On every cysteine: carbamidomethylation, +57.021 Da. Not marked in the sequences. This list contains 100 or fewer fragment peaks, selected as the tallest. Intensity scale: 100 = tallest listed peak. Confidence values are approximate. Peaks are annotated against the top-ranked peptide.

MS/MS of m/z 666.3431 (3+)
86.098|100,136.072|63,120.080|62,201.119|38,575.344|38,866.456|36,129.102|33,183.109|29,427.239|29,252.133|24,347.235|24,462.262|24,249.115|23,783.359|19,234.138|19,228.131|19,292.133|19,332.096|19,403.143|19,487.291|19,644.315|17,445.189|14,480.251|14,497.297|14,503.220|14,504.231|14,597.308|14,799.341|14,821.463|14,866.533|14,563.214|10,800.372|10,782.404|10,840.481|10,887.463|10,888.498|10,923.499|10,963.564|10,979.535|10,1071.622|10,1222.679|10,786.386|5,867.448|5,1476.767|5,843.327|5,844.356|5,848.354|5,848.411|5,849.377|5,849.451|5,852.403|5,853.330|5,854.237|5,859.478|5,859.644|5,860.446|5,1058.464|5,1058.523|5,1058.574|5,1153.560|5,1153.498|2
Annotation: y2 +SK at 234.14, y3 +L at 347.24, y4 +D at 462.26, y5 +L at 575.34, y7 +YQ at 866.46, y8 +I at 979.54, b2 +QV at 228.13, b8 at 800.37, y1-18 at 129.10, y7-18 at 848.41, y7-17 at 849.45, b8-17 at 783.36, internal ATDD at 403.14, internal TDDI at 445.19, L/I immonium at 86.10, F immonium at 120.08, Y immonium at 136.07, y7 13C at 867.45
Leading candidate: QVATDDIGFAIYQLDLSK (highly likely)
Modifications: none; Chemical formula: C90H141N21O30; Calculated mass: 1996.0153 Da; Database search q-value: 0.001; Stretches of unproven order: Q1-V2, A3-G8, F9-A10, Y12-Q13, S17-K18

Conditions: The peptides come from proteins digested with trypsin.